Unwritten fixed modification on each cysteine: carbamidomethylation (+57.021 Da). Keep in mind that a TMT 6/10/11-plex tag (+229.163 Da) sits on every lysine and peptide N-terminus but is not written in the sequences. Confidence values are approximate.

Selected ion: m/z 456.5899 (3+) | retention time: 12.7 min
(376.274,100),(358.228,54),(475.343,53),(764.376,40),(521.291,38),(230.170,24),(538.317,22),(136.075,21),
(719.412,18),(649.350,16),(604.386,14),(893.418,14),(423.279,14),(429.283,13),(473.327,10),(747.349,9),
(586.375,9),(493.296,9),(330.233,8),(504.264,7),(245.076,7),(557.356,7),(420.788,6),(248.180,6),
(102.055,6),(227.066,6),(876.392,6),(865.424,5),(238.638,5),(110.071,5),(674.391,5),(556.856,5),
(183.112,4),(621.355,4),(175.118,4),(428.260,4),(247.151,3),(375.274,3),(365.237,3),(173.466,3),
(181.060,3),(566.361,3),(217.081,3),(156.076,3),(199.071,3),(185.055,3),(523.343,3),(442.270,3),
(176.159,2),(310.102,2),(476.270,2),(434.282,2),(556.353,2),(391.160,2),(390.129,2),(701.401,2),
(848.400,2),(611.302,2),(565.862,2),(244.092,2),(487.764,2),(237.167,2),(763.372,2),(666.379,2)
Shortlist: {"QYQDEVK": 0.99}
Elemental formula: C55[13C]8H100N12[15N]2O19
Theoretical neutral mass: 1366.7498 Da
Intensity explained: 74%
Backbone bonds with an ion: 6 of 6
Protein's organism: Chaetomium thermophilum
Precursor neutral mass: 1366.748 Da
Interpreted peaks: {"376.274": "y1", "475.343": "y2", "604.386": "y3", "719.412": "y4", "358.228": "b1", "521.291": "b2", "649.350": "b3", "764.376": "b4", "893.418": "b5", "586.375": "y3-H2O", "701.401": "y4-H2O", "504.264": "b2-NH3", "747.349": "b4-NH3", "876.392": "b5-NH3", "330.233": "a1", "493.296": "a2", "621.355": "a3", "865.424": "a5", "217.081": "internal-DE-CO", "227.066": "internal-DE-H2O", "244.092": "internal-QD", "245.076": "internal-DE", "102.055": "imm(E)", "136.075": "imm(Y)", "230.170": "cleaved tag"}

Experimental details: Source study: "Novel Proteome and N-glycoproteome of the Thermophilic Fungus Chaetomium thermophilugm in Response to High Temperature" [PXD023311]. organism=Thermochaetoides thermophila. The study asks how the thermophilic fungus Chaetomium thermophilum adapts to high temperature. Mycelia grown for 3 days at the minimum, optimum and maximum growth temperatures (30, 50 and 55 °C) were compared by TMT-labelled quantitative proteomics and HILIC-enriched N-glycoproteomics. Sample details: strain: CGMCC 3.17990; material: mycelium; medium: CCM medium; time: 3 days growth; temperature: 30, 50 and 55 °C mixed in one TMT set; fraction: 6. The digestion used trypsin. Instrument = Q Exactive Plus; fragmentation = HCD.